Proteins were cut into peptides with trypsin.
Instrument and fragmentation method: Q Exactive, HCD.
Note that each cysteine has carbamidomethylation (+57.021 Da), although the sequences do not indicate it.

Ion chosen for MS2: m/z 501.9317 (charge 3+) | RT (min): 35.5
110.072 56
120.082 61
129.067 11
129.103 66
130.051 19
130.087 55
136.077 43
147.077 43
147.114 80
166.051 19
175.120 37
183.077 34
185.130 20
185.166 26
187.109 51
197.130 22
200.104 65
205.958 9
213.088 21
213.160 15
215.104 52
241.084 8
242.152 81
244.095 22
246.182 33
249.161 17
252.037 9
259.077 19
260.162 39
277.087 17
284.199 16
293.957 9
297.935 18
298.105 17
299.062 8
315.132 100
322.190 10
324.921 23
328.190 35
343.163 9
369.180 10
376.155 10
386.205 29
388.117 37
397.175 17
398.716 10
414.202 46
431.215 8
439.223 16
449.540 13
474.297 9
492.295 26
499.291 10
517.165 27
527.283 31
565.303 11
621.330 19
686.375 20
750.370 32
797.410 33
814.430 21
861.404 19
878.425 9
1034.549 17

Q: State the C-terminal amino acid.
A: K, that is, lysine.

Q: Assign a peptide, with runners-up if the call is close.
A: AQDVLVQEM[Oxidation]EVVK (very high)

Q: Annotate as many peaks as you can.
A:
129.10	y1-H2O
130.09	y1-NH3
147.11	y1
183.08	b2-NH3
200.10	b2
246.18	y2
298.11	b3-NH3
315.13	b3
328.19	internal DVL
343.16	internal QDV
376.16	internal M[Oxidation]EV
386.21	a4
397.18	b4-NH3
414.20	b4
474.30	y4
499.29	a5
527.28	b5
621.33	y5
686.38	y6-CH4SO
750.37	y6
814.43	y7-CH4SO
861.40	y7-NH3
878.43	y7

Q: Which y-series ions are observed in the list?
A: y1, y2, y4, y5, y6 and y7.

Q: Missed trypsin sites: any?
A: The peptide contains none.

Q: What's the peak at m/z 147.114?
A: The peak at m/z 147.114 comes from y1, that is, the last residue (K), charge 1+.